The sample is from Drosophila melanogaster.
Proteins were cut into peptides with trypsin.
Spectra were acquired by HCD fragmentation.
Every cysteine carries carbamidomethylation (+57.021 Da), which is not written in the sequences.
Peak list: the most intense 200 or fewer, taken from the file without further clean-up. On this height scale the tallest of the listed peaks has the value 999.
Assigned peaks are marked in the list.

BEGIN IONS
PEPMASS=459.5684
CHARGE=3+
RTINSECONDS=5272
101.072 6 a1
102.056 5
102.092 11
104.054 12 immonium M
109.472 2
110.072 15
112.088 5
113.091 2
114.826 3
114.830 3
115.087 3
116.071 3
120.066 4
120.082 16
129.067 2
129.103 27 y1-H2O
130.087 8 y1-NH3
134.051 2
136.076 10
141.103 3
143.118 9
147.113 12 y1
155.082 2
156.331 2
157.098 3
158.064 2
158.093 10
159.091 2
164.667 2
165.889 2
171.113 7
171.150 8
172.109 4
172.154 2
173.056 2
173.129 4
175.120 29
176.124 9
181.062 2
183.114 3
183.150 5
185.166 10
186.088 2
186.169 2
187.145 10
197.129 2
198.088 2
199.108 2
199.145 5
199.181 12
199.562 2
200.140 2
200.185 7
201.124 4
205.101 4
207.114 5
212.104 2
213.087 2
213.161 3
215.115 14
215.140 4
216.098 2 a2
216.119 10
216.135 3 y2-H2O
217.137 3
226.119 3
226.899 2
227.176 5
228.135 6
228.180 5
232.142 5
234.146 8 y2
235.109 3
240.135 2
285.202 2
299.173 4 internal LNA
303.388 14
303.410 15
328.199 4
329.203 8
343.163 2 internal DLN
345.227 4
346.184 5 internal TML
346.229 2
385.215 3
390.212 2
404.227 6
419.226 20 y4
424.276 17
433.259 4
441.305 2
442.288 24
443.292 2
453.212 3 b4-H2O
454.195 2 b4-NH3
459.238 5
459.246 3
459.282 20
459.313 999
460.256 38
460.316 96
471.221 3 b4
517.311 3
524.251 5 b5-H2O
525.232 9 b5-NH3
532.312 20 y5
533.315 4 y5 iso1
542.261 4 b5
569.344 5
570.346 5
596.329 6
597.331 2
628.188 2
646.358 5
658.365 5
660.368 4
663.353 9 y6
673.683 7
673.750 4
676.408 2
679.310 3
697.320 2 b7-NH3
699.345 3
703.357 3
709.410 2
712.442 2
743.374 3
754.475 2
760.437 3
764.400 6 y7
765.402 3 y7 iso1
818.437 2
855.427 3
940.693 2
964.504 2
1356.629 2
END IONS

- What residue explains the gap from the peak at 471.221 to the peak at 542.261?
  A gap of 71.040 fits alanine (A), residue mass 71.037.

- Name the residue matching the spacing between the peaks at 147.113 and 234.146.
  Delta = 87.033; match: serine (S) (residue mass 87.032).

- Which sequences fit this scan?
  - QDLNAATMLGQSK: 0.99

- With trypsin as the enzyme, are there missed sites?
  No.